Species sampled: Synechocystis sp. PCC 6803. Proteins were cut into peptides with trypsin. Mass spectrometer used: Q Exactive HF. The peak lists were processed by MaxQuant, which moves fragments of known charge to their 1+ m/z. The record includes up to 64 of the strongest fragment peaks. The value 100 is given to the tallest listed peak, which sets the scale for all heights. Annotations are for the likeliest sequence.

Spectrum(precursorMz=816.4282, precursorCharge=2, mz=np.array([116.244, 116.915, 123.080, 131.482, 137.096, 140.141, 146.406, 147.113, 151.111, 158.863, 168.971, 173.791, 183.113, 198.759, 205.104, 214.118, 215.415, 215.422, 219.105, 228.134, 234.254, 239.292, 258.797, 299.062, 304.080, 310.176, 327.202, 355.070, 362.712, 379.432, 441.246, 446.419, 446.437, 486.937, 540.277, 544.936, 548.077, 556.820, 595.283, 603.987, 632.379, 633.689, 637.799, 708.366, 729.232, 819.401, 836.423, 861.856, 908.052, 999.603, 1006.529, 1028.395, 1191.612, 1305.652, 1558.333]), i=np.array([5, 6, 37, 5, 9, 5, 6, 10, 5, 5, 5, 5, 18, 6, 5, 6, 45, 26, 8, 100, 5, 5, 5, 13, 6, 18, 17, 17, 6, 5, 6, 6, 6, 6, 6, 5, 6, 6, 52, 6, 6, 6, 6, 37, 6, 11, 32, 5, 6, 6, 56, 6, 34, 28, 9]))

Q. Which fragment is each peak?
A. 147.113 (y1 +K); 310.176 (y2 +Y); 595.283 (y5 +GNN); 708.366 (y6 +L); 836.423 (y7 +Q); 1006.529 (y9 +GI); 1191.612 (y11 +GQ); 1305.652 (y12 +N); 228.134 (b2 +LN); 327.202 (b3 +V); 441.246 (b4 +N); 819.401 (y7-17); 214.118 (internal-NV)

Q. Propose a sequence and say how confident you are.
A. LNVNGQGIQLGNNYK, confident, 99%

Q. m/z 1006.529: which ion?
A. The peak at m/z 1006.529 is assigned to y9, which represents the last 9 residues (GIQLGNNYK), charge 1+.

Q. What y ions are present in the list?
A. y1, y2, y5, y6, y7, y9, y11 and y12.

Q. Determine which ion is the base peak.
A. The m/z 228.134 peak is b2, meaning the first 2 residues (LN), charge 1+.

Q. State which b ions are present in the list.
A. b2, b3 and b4.